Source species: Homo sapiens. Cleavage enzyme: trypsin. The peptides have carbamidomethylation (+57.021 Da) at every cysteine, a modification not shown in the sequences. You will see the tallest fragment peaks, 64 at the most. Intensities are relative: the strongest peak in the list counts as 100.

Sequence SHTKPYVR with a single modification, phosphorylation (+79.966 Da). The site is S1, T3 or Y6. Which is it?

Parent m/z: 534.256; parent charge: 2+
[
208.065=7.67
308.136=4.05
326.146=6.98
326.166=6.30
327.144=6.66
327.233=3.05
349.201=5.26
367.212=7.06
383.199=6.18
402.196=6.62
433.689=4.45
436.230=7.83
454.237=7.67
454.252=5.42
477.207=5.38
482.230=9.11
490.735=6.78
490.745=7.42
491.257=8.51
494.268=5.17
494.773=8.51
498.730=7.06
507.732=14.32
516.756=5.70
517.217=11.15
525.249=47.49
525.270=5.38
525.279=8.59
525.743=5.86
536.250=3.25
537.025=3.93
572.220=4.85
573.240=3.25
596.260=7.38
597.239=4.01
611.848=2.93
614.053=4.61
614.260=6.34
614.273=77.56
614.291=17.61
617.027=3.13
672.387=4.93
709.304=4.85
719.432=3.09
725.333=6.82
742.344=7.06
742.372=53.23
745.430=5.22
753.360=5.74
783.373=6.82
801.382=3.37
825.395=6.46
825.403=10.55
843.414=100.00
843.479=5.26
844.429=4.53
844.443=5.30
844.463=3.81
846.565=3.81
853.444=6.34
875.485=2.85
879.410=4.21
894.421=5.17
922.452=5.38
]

Ion(s) y3 at 517.217, y4 at 614.273 and y5 at 742.372: match for Y6, no match for T3. Ion(s) y4 at 614.273, y5 at 742.372 and y6 at 843.414: match for Y6, no match for S1. Site = Y6; peptide = SHTKPY(ph)VR.

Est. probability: 0.99
Labelled peaks:
* 843.414 = y6
* 614.273 = y4
* 742.372 = y5
* 525.249 = prec-18^2
* 517.217 = y3
* 825.403 = y6-18
* 482.230 = y7-17^2
* 436.230 = b4-18
* 454.237 = b4
* 596.260 = y4-18
* 367.212 = int HTK
* 326.146 = b3
* 725.333 = y5-17
* 490.735 = y7^2
* 525.743 = prec-17^2
* 349.201 = int HTK-18
* 308.136 = b3-18
* 597.239 = y4-17